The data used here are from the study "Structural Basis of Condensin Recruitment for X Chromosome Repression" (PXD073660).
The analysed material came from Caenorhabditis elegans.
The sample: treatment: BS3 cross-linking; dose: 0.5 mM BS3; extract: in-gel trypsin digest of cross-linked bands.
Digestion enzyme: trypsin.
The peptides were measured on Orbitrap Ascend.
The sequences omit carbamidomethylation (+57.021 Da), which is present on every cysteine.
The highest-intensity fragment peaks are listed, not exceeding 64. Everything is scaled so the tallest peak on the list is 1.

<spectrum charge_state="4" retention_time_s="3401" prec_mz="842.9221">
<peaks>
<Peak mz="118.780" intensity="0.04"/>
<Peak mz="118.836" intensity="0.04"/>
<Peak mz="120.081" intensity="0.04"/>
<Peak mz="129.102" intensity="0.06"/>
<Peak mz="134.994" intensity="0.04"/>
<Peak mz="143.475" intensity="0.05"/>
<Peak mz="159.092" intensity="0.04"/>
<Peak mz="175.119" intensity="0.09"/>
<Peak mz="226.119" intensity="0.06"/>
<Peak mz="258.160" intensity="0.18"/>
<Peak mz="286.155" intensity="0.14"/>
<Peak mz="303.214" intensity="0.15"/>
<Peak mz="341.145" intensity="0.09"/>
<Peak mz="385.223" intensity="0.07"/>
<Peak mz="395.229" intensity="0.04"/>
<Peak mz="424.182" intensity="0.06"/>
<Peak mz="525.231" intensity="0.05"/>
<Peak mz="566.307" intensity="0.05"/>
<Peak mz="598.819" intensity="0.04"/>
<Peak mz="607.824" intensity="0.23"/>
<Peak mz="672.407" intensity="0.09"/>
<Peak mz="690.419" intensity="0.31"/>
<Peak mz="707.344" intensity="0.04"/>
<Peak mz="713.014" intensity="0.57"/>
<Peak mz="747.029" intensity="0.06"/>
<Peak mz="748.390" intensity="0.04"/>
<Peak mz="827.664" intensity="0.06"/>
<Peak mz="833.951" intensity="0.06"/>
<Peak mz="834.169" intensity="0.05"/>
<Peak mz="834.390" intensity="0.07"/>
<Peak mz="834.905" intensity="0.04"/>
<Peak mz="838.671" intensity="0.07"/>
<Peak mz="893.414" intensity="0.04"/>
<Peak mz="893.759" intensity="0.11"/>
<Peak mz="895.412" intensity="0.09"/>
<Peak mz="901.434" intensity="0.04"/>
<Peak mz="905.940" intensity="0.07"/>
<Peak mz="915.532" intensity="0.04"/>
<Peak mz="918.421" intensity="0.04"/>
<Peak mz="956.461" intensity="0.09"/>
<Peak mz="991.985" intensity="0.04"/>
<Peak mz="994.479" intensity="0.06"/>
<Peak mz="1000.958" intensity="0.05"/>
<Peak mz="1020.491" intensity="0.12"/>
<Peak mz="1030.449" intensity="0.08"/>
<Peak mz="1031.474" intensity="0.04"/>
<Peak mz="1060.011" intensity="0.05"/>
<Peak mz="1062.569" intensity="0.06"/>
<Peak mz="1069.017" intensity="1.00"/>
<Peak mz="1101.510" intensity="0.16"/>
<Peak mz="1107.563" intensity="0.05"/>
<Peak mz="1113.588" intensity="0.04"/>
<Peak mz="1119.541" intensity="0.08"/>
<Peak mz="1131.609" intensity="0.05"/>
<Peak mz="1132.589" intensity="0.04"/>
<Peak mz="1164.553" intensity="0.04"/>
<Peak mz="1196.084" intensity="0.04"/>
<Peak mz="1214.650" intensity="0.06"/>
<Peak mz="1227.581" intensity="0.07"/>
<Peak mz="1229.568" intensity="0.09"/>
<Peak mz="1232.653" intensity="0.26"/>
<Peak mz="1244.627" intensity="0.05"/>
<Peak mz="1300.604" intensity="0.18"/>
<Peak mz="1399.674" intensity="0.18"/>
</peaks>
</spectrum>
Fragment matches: 175.119 y1 +R | 303.214 y2 +K | 895.412 y7 | 994.479 y8 +V | 1107.563 y9 +L | 1244.627 y10 +H | 905.940 y15^2+ | 956.461 y16^2+ +T | 991.985 y17^2+ +A | 1020.491 y18^2+ +G | 1069.017 y19^2+ +P | 713.014 y19^3+ | 1119.541 y20^2+ +T | 1227.581 y22^2+ +DT | 893.759 y24^3+ +PQ | 690.419 b6 | 915.532 b8 +PQ | 1131.609 b10 +DT | 566.307 b10^2+ | 1232.653 b11 +T | 1060.011 y19-H2O^2+ | 672.407 b6-H2O | 1113.588 b10-H2O | 1214.650 b11-H2O | 607.824 b11-H2O^2+ | 838.671 parent-NH3^4+ | 226.119 int PQ | 341.145 int PQD | 120.081 immonium F
Candidate sequences:
#1 KTIFTVPQDTTPGATSNDLHHLVSVMCDKR [probable]
Molecular formula: C144H234N42O47S2
Precursor mass error: -1.8 ppm
From protein: Condensin complex subunit 1 (dpy-28, Q9U2M1)
Location: 1084-1113
Observed mass: 3367.659 Da